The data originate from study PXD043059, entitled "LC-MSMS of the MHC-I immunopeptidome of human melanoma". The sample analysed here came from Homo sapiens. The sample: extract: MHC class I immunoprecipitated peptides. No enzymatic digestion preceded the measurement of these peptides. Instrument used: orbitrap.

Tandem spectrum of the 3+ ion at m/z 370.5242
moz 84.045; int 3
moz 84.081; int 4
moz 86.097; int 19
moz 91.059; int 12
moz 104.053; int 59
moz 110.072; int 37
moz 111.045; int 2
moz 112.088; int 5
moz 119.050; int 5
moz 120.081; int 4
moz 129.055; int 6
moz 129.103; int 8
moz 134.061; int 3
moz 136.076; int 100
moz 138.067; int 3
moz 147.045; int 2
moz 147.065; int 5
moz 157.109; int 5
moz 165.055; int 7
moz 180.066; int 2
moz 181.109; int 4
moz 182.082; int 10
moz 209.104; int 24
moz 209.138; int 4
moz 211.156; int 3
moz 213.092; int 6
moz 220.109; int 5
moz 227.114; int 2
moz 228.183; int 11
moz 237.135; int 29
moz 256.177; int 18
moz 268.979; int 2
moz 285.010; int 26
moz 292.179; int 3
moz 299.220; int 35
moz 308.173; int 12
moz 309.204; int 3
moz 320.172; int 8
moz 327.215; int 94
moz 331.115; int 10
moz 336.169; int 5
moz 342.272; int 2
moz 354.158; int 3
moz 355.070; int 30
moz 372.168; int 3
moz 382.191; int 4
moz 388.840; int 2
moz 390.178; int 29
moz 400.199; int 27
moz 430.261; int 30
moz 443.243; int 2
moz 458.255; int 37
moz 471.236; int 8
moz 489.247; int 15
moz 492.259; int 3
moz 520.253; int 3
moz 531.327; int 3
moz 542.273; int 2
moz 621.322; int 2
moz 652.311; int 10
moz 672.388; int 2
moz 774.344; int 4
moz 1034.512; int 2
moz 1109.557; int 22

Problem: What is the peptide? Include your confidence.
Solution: RVAMYVHAY, very high

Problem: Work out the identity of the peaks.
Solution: 104.053 immonium M | 110.072 immonium H | 112.088 immonium R-NH3 | 136.076 immonium Y | 181.109 int(HA-CO) | 182.082 y1 | 209.104 int(HA) | 209.138 int(VH-CO) | 228.183 a2 | 237.135 int(VH) | 256.177 b2 | 299.220 a3 | 308.173 int(VHA) | 309.204 b3-H2O | 327.215 b3 | 372.168 y3-H2O | 390.178 y3 | 400.199 int(YVH) | 430.261 a4 | 458.255 b4 | 471.236 y4-H2O | 489.247 y4 | 621.322 b5 | 652.311 y5 | 1109.557 precursor

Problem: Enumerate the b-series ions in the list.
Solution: b2, b3, b4 and b5.

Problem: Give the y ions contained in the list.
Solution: y1, y3, y4 and y5.

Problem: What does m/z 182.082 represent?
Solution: That's y1 at m/z 182.082, in other words the last residue (Y), charge 1+.